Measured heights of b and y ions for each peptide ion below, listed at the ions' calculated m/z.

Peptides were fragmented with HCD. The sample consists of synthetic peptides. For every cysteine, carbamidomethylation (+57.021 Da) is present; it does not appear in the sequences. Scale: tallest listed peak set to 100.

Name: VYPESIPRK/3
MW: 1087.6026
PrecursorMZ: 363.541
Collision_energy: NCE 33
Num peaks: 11
147.113 5 y1
200.637 2 y3++
263.139 5 b2
303.214 3 y2
365.216 3 y6++
400.267 56 y3
413.743 29 y7++
513.351 12 y4
600.383 100 y5
729.425 81 y6
826.478 7 y7

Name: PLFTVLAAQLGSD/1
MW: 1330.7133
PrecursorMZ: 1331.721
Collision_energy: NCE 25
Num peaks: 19
211.144 3 b2
358.213 13 b3
391.182 2 y4
459.260 19 b4
519.241 4 y5
558.329 43 b5
590.278 3 y6
661.315 7 y7
671.413 69 b6
742.450 78 b7
774.399 17 y8
813.487 73 b8
873.468 4 y9
941.545 100 b9
974.515 2 y10
1054.630 84 b10
1111.651 19 b11
1121.584 1 y11
1198.683 14 b12

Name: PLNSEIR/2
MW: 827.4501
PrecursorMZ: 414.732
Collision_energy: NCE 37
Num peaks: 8
175.119 52 y1
211.144 19 b2
288.203 74 y2
325.187 2 b3
417.246 3 y3
504.278 22 y4
618.321 100 y5
731.405 95 y6

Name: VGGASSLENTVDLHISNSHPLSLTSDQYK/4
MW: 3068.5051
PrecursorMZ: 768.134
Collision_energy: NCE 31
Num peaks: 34
147.113 17 y1
157.097 47 b2
214.119 83 b3
285.156 19 b4
310.176 18 y2
438.235 16 y3
553.262 6 y4
576.301 40 y10++
640.294 17 y5
647.334 15 y17+++
741.341 29 y6
752.382 5 y20+++
788.884 29 y14++
790.396 27 y21+++
833.410 33 y22+++
845.426 34 y15++
854.425 22 y7
871.105 17 y23+++
900.115 20 y24+++
913.955 42 y16++
916.437 5 b10
929.126 21 y25+++
941.457 62 y8
970.497 32 y17++
990.820 13 y28+++
1028.011 55 y18++
1054.542 16 y9
1077.545 39 y19++
1128.069 24 y20++
1151.594 100 y10
1185.090 36 y21++
1249.612 28 y22++
1306.154 6 y23++
1576.760 12 y14

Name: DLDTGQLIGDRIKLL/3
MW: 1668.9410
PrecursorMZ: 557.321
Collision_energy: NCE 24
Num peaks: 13
229.118 22 b2
245.186 2 y2
344.145 8 b3
407.761 2 y7++
445.193 3 b4
464.303 2 y8++
520.845 3 y9++
584.874 3 y10++
613.385 21 y11++
663.909 30 y12++
721.422 100 y13++
814.515 3 y7
927.599 2 y8

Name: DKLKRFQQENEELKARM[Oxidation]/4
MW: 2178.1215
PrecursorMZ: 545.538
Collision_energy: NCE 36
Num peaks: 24
166.053 78 y1
244.129 28 b2
261.147 17 y4++
317.689 50 y5++
322.154 7 y2
357.213 17 b3
382.210 11 y6++
393.191 81 y3
429.898 7 b10+++
446.731 6 y7++
458.772 7 b7++
472.913 11 b11+++
503.753 11 y8++
521.286 81 y4
522.801 15 b8++
565.614 11 y13+++
587.322 54 b9++
608.312 50 y14+++
634.370 35 y5
644.344 44 b10++
646.007 100 y15+++
708.865 59 b11++
763.413 11 y6
773.386 43 b12++

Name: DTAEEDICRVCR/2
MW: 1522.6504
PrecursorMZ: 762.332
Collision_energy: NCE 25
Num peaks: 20
175.119 8 y1
217.082 1 b2
288.119 2 b3
335.150 2 y2
417.162 3 b4
432.221 48 y6++
434.218 3 y3
489.734 13 y7++
546.204 2 b5
554.255 17 y8++
590.319 1 y4
654.295 6 y10++
661.231 3 b6
704.819 100 y11++
774.315 2 b7
863.434 3 y6
978.461 1 y7
1090.447 6 b9
1189.515 2 b10
1349.546 5 b11

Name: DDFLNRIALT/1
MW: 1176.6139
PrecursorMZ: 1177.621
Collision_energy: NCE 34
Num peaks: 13
231.061 2 b2
378.130 16 b3
491.214 7 b4
573.372 6 y5
605.257 3 b5
687.415 4 y6
761.358 20 b6
800.499 7 y7
874.442 4 b7
945.479 6 b8
947.567 100 y8
1058.563 16 b9
1062.594 59 y9

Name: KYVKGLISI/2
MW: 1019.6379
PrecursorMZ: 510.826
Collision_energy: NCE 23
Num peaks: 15
132.102 10 y1
219.134 58 y2
292.166 6 b2
332.218 5 y3
391.234 10 b3
401.763 16 b7++
445.279 22 b8++
502.324 100 y5
519.329 7 b4
630.419 6 y6
689.434 7 b6
729.487 16 y7
802.519 31 b7
889.551 7 b8
892.550 30 y8